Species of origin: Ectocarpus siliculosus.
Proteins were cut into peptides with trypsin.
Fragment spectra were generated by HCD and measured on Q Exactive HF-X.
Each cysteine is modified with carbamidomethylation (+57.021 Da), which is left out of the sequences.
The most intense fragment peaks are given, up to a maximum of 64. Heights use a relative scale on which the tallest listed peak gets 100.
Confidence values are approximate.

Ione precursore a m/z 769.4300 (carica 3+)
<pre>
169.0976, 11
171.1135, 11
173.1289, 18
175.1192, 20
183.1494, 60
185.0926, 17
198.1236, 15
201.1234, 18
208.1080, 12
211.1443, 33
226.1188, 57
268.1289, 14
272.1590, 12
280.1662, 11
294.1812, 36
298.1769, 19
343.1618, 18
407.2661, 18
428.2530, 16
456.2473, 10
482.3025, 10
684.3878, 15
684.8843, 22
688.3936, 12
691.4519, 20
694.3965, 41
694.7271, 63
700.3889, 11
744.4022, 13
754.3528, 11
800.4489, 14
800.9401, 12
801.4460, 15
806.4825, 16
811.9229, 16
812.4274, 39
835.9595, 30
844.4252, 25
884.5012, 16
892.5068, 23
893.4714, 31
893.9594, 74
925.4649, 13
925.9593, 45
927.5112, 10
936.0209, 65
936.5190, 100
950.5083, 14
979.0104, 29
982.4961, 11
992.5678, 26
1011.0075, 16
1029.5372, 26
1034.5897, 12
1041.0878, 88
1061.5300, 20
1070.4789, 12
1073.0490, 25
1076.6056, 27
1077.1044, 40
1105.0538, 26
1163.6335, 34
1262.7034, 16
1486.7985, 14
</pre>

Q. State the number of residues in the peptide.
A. Its length is 22 residues.

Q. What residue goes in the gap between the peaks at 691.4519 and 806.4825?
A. With a residue mass of 115.0269, aspartate (D) matches the gap of 115.0306.

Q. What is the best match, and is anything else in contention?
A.
1. GPAPLSLALSHVEEVDGKVIFK - 99%

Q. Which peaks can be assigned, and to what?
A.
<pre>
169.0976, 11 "unknown"
171.1135, 11 "unknown"
173.1289, 18 "unknown"
175.1192, 20 "unknown"
183.1494, 60 "unknown"
185.0926, 17 "unknown"
198.1236, 15 "a3"
201.1234, 18 "unknown"
208.1080, 12 "b3-H2O"
211.1443, 33 "unknown"
226.1188, 57 "b3"
268.1289, 14 "unknown"
272.1590, 12 "SLA internal"
280.1662, 11 "PLS-H2O internal"
294.1812, 36 "y2"
298.1769, 19 "PLS internal"
343.1618, 18 "unknown"
407.2661, 18 "y3"
428.2530, 16 "unknown"
456.2473, 10 "unknown"
482.3025, 10 "unknown"
684.3878, 15 "unknown"
684.8843, 22 "unknown"
688.3936, 12 "unknown"
691.4519, 20 "y6"
694.3965, 41 "y19+++"
694.7271, 63 "y19+++ M+1"
700.3889, 11 "y12++"
744.4022, 13 "unknown"
754.3528, 11 "unknown"
800.4489, 14 "y14++"
800.9401, 12 "unknown"
801.4460, 15 "unknown"
806.4825, 16 "y7"
811.9229, 16 "unknown"
812.4274, 39 "unknown"
835.9595, 30 "y15++"
844.4252, 25 "unknown"
884.5012, 16 "unknown"
892.5068, 23 "y16++"
893.4714, 31 "unknown"
893.9594, 74 "unknown"
925.4649, 13 "unknown"
925.9593, 45 "unknown"
927.5112, 10 "y17-NH3++"
936.0209, 65 "y17++"
936.5190, 100 "y17++ M+1"
950.5083, 14 "b19++"
979.0104, 29 "unknown"
982.4961, 11 "unknown"
992.5678, 26 "y18++"
1011.0075, 16 "unknown"
1029.5372, 26 "unknown"
1034.5897, 12 "y9"
1041.0878, 88 "y19++"
1061.5300, 20 "unknown"
1070.4789, 12 "unknown"
1073.0490, 25 "unknown"
1076.6056, 27 "y20++"
1077.1044, 40 "y20++ M+1"
1105.0538, 26 "unknown"
1163.6335, 34 "y10"
1262.7034, 16 "y11"
1486.7985, 14 "y13"
</pre>